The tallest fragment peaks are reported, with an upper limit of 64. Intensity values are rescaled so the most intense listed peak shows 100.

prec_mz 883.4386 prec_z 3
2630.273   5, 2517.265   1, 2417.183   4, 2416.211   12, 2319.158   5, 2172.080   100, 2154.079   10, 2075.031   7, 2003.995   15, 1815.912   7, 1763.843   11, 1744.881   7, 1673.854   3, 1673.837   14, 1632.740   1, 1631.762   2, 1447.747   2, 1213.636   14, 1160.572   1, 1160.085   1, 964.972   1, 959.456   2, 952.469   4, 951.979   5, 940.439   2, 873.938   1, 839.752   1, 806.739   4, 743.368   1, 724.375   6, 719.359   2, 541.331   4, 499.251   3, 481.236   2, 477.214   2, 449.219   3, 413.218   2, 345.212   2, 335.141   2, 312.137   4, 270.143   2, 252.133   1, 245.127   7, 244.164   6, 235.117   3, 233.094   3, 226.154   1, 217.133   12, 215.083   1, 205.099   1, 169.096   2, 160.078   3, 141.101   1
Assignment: MTPFPATSAAPEPHPSTSTAQPVTPK
Est. probability: 99%
Not ruled out: none
Modifications: none; Formula: C117H182N30O38S; Calculated monoisotopic mass: 2647.2952 Da; Mass error: -0.5 ppm; Share of listed intensity explained: 81%; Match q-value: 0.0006; Source protein: Mediator of DNA damage checkpoint protein 1 (MDC1, Q14676); Residues whose order the peaks leave open: P11-E12, P13-H14, P15-Q21, P22-V23, P25-K26
Fragment ions:
2172.080  y22
2003.995  y20
1213.636  y12
2416.211  y24
217.133  int(PF-CO)
2154.079  y22-H2O
245.127  int(PF)
1815.912  y18
2075.031  y21
1744.881  y17
244.164  y2
724.375  y14^2+
2319.158  y23
951.979  y19^2+
541.331  y5
312.137  b3-H2O
499.251  int(PATSAA)
235.117  int(PH)
449.219  a4
1673.854  y16
233.094  b2
1447.747  y14
345.212  y3
270.143  int(PAT)
169.096  int(PA)
413.218  int(PFPA)
477.214  b4
2517.265  y25
205.099  a2
141.101  int(PA-CO)
1160.085  y23^2+
215.083  b2-H2O
839.752  y25^3+
252.133  int(PAT-H2O)
226.154  y2-H2O

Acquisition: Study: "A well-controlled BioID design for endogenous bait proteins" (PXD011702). Sample species: Homo sapiens. Experimental condition: strain: HCT116; material: cells; treatment: doxorubicin and biotin; dose: doxorubicin 1 µM; biotin 50 µM; time: 24 h; medium: McCoy's 5A with dialyzed FBS; extract: streptavidin enrichment of biotinylated proteins. Proteolysis was carried out with trypsin. MS instrument: Q Exactive. Note that fragments of known charge are reported as if singly charged.